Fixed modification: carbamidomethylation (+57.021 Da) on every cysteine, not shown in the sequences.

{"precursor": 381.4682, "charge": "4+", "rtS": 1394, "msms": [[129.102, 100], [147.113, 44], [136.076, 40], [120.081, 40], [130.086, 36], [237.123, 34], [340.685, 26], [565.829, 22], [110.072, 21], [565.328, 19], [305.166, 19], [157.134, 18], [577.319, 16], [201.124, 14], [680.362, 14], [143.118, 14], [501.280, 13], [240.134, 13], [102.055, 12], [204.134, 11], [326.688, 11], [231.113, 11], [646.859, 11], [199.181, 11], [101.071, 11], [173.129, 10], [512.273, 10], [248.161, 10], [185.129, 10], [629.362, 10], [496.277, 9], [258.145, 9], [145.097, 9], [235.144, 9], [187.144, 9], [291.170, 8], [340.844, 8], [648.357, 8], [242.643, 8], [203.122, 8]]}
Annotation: {"147.113": "y_1 +K", "629.362": "y_5", "512.273": "b_4", "305.166": "b_5++ +P", "680.362": "b_6 +A", "340.685": "b_6++", "496.277": "b_9++ +LTP", "129.102": "y_1-H2O", "130.086": "y_1-NH3", "258.145": "y_4-NH3++", "101.071": "imm Q", "102.055": "imm E", "110.072": "imm H", "120.081": "imm F"}
Assignment: AHRFPALTPEQKK
Reliability: confident
Mods: none | Chemical formula: C69H111N21O18 | Theoretical neutral mass: 1521.8416 Da | Precursor mass error: +1.4 ppm | Matched intensity: 51% | Cleavages seen: 6 of 12 | Protein match: Fructose-bisphosphate aldolase B (Aldob, Q91Y97) | Protein positions: 2-14

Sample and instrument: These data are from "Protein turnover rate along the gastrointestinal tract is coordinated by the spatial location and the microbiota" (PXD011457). Sample: Mus musculus. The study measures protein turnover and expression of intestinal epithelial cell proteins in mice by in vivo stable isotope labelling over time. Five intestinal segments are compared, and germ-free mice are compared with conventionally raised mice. Sample conditions: fraction: SAX fraction pH 11. Digestion was done with trypsin. The technique used to fragment the peptides was HCD.